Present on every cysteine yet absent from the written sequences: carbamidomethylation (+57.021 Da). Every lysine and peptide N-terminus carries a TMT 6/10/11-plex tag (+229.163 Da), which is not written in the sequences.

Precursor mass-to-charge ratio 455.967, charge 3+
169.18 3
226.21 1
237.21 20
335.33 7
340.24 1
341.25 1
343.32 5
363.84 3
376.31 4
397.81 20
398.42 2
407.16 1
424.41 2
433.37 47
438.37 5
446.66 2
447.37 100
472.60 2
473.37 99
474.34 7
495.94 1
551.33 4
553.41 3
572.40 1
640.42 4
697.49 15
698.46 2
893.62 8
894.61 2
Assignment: IPLSGPVPK (99%)
Modifications: only the fixed ones | Elemental formula: C59[13C]8H114N12[15N]2O15 | Explained intensity: 81% | Backbone bonds with an ion: 7 of 8 | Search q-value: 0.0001 | Organism: Homo sapiens | Neutral mass: 1364.879 Da | Order not shown by the fragments: P2-L3
Ion assignments:
m/z 237.21: y2++
m/z 335.33: y4++
m/z 343.32: b1
m/z 363.84: y5++
m/z 376.31: y1
m/z 397.81: b6++
m/z 438.37: b7-H2O++
m/z 447.37: b7++
m/z 473.37: y2
m/z 474.34: y2 isotope
m/z 553.41: b3
m/z 572.40: y3
m/z 640.42: b4
m/z 697.49: b5
m/z 698.46: b5 isotope
m/z 893.62: b7
m/z 894.61: b7 isotope

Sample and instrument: Sample: Homo sapiens. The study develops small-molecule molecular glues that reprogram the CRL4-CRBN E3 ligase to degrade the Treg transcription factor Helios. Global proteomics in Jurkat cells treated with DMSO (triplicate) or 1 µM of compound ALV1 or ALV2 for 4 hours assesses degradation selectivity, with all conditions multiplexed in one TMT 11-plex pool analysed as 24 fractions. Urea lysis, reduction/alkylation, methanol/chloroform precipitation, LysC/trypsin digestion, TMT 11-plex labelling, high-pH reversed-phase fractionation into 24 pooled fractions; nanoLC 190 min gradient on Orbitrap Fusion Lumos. Recorded for this sample: run type: fraction series; strain: Jurkat; material: cells; health: T-cell acute lymphoblastic leukemia cell line; time: 4 hours; tmt channels: vehicle (DMSO) x3, ALV1 1 µM, ALV2 1 µM; fraction: 11. Protein cleavage by trypsin. Acquisition details: instrument Orbitrap Fusion Lumos, fragmentation CID. Fragments were measured at unit resolution, so match them within 0.5 m/z.